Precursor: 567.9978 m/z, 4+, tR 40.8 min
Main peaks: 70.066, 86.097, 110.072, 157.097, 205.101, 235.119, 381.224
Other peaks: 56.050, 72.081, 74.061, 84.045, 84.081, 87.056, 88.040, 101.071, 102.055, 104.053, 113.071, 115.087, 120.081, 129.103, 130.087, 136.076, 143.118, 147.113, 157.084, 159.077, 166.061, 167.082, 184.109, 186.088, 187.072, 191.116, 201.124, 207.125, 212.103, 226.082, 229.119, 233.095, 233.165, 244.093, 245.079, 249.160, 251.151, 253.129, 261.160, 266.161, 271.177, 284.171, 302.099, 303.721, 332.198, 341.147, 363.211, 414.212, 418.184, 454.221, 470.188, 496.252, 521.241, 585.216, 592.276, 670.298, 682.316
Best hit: TMPNEEDLHYLDEGEDPHK, probability 90%
Modified residues: none; From protein: Aspartate--tRNA(Asp/Asn) ligase (aspS, A0ABM9MLX5); Protein positions: 454-472; Taxon: Fructobacillus tropaeoli; Neutral mass: 2267.962 Da; Peptide ends: one end was not made by the enzyme; Order taken from the database: T1-M2, P3-L8, H9-E13, G14-E15
Matched peaks: {"147.113": "y1", "74.061": "y1++", "284.171": "y2", "381.224": "y3", "191.116": "y3++", "496.252": "y4", "682.316": "y6", "670.298": "y11++", "233.095": "b2", "129.103": "y1-H2O", "130.087": "y1-NH3", "266.161": "y2-H2O", "363.211": "y3-H2O", "205.101": "a2", "159.077": "internal EG-CO", "184.109": "internal PN-CO", "187.072": "internal EG", "201.124": "internal DL-CO", "207.125": "internal PH-CO", "212.103": "internal PN", "226.082": "internal NE-H2O", "229.119": "internal DL", "235.119": "internal PH", "244.093": "internal NE", "245.079": "internal ED", "251.151": "internal LH", "302.099": "internal DEG", "341.147": "internal PNE", "414.212": "internal LHY", "470.188": "internal PNEE", "585.216": "internal PNEED", "70.066": "immonium P", "84.045": "immonium E-H2O", "84.081": "immonium K-NH3", "86.097": "immonium L/I", "87.056": "immonium N", "88.040": "immonium D", "102.055": "immonium E", "104.053": "immonium M", "110.072": "immonium H", "136.076": "immonium Y"}

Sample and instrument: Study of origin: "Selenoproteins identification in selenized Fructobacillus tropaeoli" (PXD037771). Sampled organism(s): Fructobacillus tropaeoli. Experimental condition: strain: CRL 2034; material: cell-free extract; medium: MRSf; time: 24 h growth; extract: size-exclusion chromatography selenium peak fraction, trypsin digest. Protease: trypsin. Instrument: Q Exactive HF, HCD.